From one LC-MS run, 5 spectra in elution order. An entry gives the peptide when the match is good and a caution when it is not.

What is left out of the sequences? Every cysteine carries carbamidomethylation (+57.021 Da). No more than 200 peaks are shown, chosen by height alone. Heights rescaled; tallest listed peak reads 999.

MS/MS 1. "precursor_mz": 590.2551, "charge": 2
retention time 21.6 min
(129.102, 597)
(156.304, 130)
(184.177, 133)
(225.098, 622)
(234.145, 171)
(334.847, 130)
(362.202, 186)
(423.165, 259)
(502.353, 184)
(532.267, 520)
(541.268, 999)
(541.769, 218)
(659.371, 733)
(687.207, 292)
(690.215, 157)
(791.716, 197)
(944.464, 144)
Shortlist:
- HSES(ph)PSLQSK [secure, 98%]
Protein: Serine/arginine repetitive matrix protein 2 (SRRM2, Q9UQ35)
What each peak is: 129.102 = y1-H2O | 225.098 = b2 | 234.145 = y2 | 362.202 = y3 | 423.165 = b4-H3PO4 | 541.268 = p-H3PO4 2+ | 541.769 = p-H3PO4 2+ 13C | 659.371 = y6 | 687.207 = b6-H2O | 944.464 = y9-H3PO4

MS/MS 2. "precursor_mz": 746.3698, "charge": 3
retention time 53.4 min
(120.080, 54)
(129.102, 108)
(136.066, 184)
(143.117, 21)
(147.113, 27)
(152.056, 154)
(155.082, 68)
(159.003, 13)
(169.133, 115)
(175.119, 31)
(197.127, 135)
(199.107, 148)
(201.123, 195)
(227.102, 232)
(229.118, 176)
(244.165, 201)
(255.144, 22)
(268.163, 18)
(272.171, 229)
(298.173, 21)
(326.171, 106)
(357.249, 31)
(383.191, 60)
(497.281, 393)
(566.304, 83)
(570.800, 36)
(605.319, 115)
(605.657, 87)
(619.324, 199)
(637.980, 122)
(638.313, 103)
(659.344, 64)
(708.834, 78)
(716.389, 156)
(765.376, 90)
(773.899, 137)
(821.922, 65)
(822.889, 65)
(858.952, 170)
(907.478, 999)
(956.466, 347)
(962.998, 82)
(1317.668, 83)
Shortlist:
- VPEPGLDLSLSPRPDS(ph)PQPR [probable, 90%]
- VPEPGLDLSLS(ph)PRPDSPQPR [outside chance, 5%]
Localization is not certain.
Protein: Protein phosphatase 1 regulatory subunit 35 (PPP1R35, Q8TAP8)
What each peak is for the leading candidate: 155.082 = PG internal | 169.133 = a2 | 175.119 = y1 | 197.127 = b2 | 199.107 = PE-CO internal | 201.123 = LS internal | 227.102 = PE internal | 229.118 = LD internal | 255.144 = y2-NH3 | 268.163 = PGL internal | 272.171 = y2 | 298.173 = a3 | 326.171 = b3 | 383.191 = PGLD internal | 497.281 = y4 | 566.304 = y5-H3PO4 | 637.980 = y17 3+ | 638.313 = y17 3+ 13C | 708.834 = y12 2+ | 716.389 = y13-H3PO4 2+ | 765.376 = y13 2+ | 773.899 = y14-H3PO4 2+ | 821.922 = b16-H3PO4 2+ | 822.889 = y14 2+ | 858.952 = y16-H3PO4 2+ | 907.478 = y17-H3PO4 2+ | 956.466 = y17 2+

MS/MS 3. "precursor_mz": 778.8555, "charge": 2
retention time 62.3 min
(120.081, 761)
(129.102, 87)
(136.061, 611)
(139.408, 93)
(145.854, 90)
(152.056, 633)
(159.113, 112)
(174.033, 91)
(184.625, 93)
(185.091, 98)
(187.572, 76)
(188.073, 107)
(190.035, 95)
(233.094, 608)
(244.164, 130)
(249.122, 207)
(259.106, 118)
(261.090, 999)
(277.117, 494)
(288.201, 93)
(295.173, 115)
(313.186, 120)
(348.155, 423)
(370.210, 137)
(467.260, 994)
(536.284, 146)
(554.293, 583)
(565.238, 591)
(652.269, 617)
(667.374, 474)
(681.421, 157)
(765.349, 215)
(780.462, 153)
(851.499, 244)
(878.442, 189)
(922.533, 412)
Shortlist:
- MEFEAALLSPGS(ph)PK [secure, 99%]
Protein: Akirin-1 (AKIRIN1, Q9H9L7)
What each peak is: 120.081 = immonium F | 129.102 = y1-H2O | 185.091 = SP internal | 233.094 = a2 | 244.164 = y2 | 249.122 = EF-CO internal | 259.106 = EF-H2O internal | 261.090 = b2 | 277.117 = EF internal | 313.186 = y3-H3PO4 | 348.155 = FEA internal | 370.210 = y4-H3PO4 | 467.260 = y5-H3PO4 | 554.293 = y6-H3PO4 | 565.238 = y5 | 652.269 = y6 | 667.374 = y7-H3PO4 | 765.349 = y7 | 780.462 = y8-H3PO4 | 851.499 = y9-H3PO4 | 878.442 = y8 | 922.533 = y10-H3PO4

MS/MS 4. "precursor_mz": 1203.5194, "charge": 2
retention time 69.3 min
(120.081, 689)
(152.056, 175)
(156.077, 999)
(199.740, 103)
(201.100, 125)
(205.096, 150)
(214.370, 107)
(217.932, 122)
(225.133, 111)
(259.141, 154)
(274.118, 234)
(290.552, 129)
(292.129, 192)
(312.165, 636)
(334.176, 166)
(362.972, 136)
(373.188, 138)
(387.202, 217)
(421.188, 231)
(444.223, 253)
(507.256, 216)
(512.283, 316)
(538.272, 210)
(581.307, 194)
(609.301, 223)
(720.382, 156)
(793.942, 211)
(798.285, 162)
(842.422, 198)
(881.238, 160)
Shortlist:
- GFSFVAITSDDES(ph)QAMQTVGVH [uncertain, 45%]
- GFSFVAITS(ph)DDESQAMQTVGVH [outside chance, 30%]
- GFSFVAIT(ph)SDDESQAMQTVGVH [outside chance, 15%]
Localization is not certain.
Protein: Ribosomal protein S6 kinase alpha-3 (RPS6KA3, P51812)
What each peak is for the leading candidate: 120.081 = immonium F | 156.077 = y1 | 205.096 = b2 | 274.118 = b3-H2O | 292.129 = b3 | 312.165 = y3 | 334.176 = SFV internal | 421.188 = b4-H2O | 512.283 = y5 | 538.272 = b5 | 581.307 = a6 | 609.301 = b6 | 842.422 = y8

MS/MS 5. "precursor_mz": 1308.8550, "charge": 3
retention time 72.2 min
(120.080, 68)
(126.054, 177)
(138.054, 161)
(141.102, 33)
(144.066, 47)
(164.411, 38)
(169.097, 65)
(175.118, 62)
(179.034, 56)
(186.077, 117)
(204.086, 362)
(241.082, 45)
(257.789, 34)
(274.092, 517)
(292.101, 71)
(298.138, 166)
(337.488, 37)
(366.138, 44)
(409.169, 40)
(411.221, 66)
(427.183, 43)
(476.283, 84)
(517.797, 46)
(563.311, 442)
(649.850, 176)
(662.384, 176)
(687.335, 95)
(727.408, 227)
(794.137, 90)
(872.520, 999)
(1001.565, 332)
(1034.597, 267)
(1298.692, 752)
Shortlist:
- LIS(ph)DFEDT(ph)DGEGGAY(ph)TDNELDEPAEEPLVSSITR [outside chance, 25%]
- LIS(ph)DFEDT(ph)DGEGGAYT(ph)DNELDEPAEEPLVSSITR [outside chance, 25%]
- LIS(ph)DFEDTDGEGGAY(ph)T(ph)DNELDEPAEEPLVSSITR [outside chance, 25%]
- LISDFEDT(ph)DGEGGAY(ph)T(ph)DNELDEPAEEPLVSSITR [outside chance, 10%]
Localization is not certain.
What each peak is for the leading candidate: 120.080 = immonium F | 141.102 = PA-CO internal | 169.097 = PA internal | 175.118 = y1 | 298.138 = EPA internal | 411.221 = b4-H3PO4 | 427.183 = EPAE internal | 476.283 = y4 | 563.311 = y5 | 649.850 = y12 2+ | 662.384 = y6 | 687.335 = b6-H3PO4 | 872.520 = y8 | 1001.565 = y9 | 1298.692 = y12

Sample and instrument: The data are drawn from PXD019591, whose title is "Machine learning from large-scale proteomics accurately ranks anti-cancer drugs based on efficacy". Sample from Homo sapiens. Proteomic and phosphoproteomic profiling of a panel of AML, esophageal and hepatocellular carcinoma cell lines, each grown in three independent cultures, to train a machine learning model that ranks anti-cancer drugs by efficacy. Runs are basal profiles without drug treatment. Recorded for this sample: material: cancer cell line. The protein sample was treated with trypsin for digestion. Measurements were performed with Q Exactive Plus as the instrument.